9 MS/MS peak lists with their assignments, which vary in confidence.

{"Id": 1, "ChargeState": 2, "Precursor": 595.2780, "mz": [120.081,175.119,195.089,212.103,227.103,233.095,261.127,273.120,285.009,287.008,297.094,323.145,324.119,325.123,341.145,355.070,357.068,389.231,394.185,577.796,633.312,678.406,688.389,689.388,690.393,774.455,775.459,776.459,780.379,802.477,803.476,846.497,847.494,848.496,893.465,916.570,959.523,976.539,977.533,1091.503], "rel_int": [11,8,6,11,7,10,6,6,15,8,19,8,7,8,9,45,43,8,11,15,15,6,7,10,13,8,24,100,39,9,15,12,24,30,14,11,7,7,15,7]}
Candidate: GHQAPAAFLM(ox)M [highly likely, 85%]; alternatively GHQAPAAFLMM(ox) [less likely, 15%]
Calculated mass: 1188.5420 Da | Mass error: -0.5 ppm | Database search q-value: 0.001
Explained peaks under the best match: 780.379 = b(8); 297.094 = y(2); 633.312 = b(7); 893.465 = b(9); 394.185 = b(4); 120.081 = F immonium; 233.095 = y(2)-CH4SO; 323.145 = b(3); 195.089 = b(2)

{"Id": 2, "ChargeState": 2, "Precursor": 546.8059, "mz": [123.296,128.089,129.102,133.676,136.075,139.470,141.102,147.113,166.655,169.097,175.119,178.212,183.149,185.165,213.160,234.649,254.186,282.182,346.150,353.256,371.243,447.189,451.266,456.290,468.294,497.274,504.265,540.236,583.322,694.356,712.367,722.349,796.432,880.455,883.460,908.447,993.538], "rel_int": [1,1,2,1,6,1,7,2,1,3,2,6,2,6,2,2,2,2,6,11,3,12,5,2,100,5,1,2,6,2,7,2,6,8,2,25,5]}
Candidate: VLS(-h2o)VEDPPVR [highly likely, 85%]; alternatively anything else [less likely, 15%]
Calculated mass: 1091.5975 Da | Mass error: -0.2 ppm | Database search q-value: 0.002
Explained peaks: 468.294 = y(4); 880.455 = y(8); 141.102 = internal-S(-h2o)V-CO; 712.367 = y(6); 185.165 = a(2); 583.322 = y(5); 993.538 = y(9); 451.266 = y(4)-NH3; 497.274 = y(9)^2; 169.097 = internal-S(-h2o)V; 371.243 = y(3); 282.182 = b(3); 175.119 = y(1); 213.160 = b(2); 694.356 = y(6)-H2O; 254.186 = a(3)

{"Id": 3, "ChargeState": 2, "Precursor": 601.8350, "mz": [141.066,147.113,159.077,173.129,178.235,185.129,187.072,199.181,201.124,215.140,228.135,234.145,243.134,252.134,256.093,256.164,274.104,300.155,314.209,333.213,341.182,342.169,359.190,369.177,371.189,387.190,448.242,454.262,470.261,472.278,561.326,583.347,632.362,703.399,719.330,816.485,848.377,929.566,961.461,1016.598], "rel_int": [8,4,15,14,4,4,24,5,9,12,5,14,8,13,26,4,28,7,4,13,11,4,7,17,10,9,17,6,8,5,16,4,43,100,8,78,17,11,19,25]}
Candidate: GESLLAAIDVSK [almost certain, 99%]
Calculated mass: 1201.6554 Da | Mass error: +0.0 ppm | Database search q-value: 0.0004
Explained peaks: 703.399 = y(7); 816.485 = y(8); 632.362 = y(6); 274.104 = b(3); 256.093 = b(3)-H2O; 1016.598 = y(10); 187.072 = b(2); 369.177 = b(4)-H2O; 448.242 = y(4); 561.326 = y(5); 159.077 = a(2); 173.129 = internal-SL-CO; 234.145 = y(2); 333.213 = y(3); 929.566 = y(9); 201.124 = internal-SL; 387.190 = b(4); 359.190 = a(4); 300.155 = internal-AID; 314.209 = internal-SLL; 256.164 = internal-LAA; 147.113 = y(1); 185.129 = internal-LA

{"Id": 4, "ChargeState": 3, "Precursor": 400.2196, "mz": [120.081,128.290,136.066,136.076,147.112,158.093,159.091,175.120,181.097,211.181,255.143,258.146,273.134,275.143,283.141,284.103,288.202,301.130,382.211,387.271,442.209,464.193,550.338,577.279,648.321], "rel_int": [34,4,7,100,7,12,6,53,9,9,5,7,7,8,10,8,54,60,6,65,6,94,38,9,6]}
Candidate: YHYLAYVLR via the M+1 peak [almost certain, 99%]
Calculated mass: 1196.6342 Da | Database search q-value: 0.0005
Explained peaks: 136.076 = Y immonium; 464.193 = b(3); 387.271 = y(3); 301.130 = b(2); 288.202 = y(2); 175.120 = y(1); 550.338 = y(4); 158.093 = y(1)-NH3; 577.279 = b(4); 273.134 = a(2); 648.321 = b(5)

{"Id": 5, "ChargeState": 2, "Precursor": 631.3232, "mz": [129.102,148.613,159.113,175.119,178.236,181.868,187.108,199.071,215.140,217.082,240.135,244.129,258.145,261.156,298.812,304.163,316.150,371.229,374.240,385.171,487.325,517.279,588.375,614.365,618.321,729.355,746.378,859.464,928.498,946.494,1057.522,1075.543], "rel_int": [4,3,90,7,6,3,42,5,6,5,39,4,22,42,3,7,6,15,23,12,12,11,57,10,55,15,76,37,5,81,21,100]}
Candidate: SVESLQTNVQ(deam)R [about even, 60%]; alternatively SVESLQTN(deam)VQR [less likely, 35%]
Explained peaks under the best match: 1075.543 = y(9); 159.113 = a(2); 946.494 = y(8); 746.378 = y(6); 618.321 = y(5); 187.108 = b(2); 859.464 = y(7); 1057.522 = y(9)-H2O; 729.355 = y(6)-NH3; 385.171 = b(4)-H2O; 517.279 = y(4); 175.119 = y(1); 304.163 = y(2); 316.150 = b(3); 199.071 = internal-ES-H2O; 928.498 = y(8)-H2O; 217.082 = internal-ES

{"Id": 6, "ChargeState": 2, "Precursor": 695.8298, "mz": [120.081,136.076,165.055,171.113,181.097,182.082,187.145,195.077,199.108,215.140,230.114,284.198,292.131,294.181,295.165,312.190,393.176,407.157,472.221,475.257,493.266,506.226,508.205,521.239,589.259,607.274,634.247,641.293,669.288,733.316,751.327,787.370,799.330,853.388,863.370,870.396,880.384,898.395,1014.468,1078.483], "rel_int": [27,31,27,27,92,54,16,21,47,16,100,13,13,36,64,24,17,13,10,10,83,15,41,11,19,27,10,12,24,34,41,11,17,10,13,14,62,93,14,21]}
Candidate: TQYDVSGFPTIY [almost certain, 99%]
Calculated mass: 1389.6452 Da | Mass error: -0.1 ppm | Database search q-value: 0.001
Explained peaks: 230.114 = b(2); 898.395 = b(8); 181.097 = internal-PT-H2O; 493.266 = y(4); 295.165 = y(2); 880.384 = b(8)-H2O; 182.082 = y(1); 199.108 = internal-PT; 508.205 = b(4); 751.327 = b(7); 294.181 = internal-PTI-H2O; 733.316 = b(7)-H2O; 136.076 = Y immonium; 171.113 = internal-PT-CO; 607.274 = b(5); 120.081 = F immonium; 312.190 = internal-PTI; 1078.483 = b(10)-H2O; 589.259 = b(5)-H2O; 393.176 = b(3); 187.145 = internal-TI-CO; 215.140 = internal-TI; 506.226 = internal-QYDV; 870.396 = a(8); 407.157 = internal-QYD; 292.131 = internal-QY; 475.257 = y(4)-H2O

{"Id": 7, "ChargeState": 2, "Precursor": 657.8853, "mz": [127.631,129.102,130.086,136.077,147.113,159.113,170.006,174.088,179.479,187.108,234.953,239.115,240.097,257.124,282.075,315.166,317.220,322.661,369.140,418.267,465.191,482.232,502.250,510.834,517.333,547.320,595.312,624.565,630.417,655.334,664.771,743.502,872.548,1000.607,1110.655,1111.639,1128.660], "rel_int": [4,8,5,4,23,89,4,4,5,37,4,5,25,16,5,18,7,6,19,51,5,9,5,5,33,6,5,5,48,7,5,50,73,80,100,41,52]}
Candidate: SVQQEILVTGIK [almost certain, 99%]
Calculated mass: 1313.7555 Da | Mass error: +0.4 ppm | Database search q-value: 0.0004
Explained peaks: 1110.655 = y(10)-H2O; 159.113 = a(2); 1000.607 = y(9); 872.548 = y(8); 1128.660 = y(10); 418.267 = y(4); 743.502 = y(7); 630.417 = y(6); 1111.639 = y(10)-NH3; 187.108 = b(2); 517.333 = y(5); 147.113 = y(1); 315.166 = b(3); 257.124 = internal-QQ; 129.102 = y(1)-H2O; 317.220 = y(3); 130.086 = y(1)-NH3

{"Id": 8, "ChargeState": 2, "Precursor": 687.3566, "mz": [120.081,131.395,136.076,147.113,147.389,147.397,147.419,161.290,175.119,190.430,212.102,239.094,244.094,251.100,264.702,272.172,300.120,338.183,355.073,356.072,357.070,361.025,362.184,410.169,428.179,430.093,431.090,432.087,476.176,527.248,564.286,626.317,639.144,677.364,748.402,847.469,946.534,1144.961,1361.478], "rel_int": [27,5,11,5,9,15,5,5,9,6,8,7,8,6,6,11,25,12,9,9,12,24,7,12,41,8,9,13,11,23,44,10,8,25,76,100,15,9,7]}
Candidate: (fo)-VGDQVVALPEYR [highly likely, 90%]
Calculated mass: 1372.6987 Da | Mass error: -0.0 ppm | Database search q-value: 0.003
Explained peaks: 847.469 = y(7); 748.402 = y(6); 428.179 = b(4); 300.120 = b(3); 677.364 = y(5); 527.248 = b(5); 946.534 = y(8); 410.169 = b(4)-H2O; 338.183 = y(2); 136.076 = Y immonium; 626.317 = b(6); 175.119 = y(1); 244.094 = internal-DQ

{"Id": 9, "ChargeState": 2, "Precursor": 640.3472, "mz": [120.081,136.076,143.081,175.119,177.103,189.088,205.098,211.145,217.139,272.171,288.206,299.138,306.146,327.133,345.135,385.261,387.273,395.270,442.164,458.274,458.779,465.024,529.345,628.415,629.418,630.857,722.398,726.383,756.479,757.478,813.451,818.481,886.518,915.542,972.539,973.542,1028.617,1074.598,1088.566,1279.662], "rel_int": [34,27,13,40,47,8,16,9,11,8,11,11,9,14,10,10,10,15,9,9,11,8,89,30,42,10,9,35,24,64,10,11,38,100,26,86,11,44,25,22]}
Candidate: GFTSEQVAAVLR via the M+2 peak [highly likely, 95%]
Calculated mass: 1276.6776 Da
Explained peaks: 529.345 = y(5); 973.542 = y(9)+i; 757.478 = y(7)+i; 177.103 = a(2); 629.418 = y(6)+i; 175.119 = y(1); 120.081 = F immonium; 628.415 = y(6); 972.539 = y(9); 756.479 = y(7); 205.098 = b(2); 288.206 = y(2); 387.273 = y(3); 306.146 = b(3)

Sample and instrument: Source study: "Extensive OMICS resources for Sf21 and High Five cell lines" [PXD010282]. The study's record names Spodoptera frugiperda and Trichoplusia ni. Enzyme used for proteolysis: trypsin. Note that fragments of known charge are reported as if singly charged.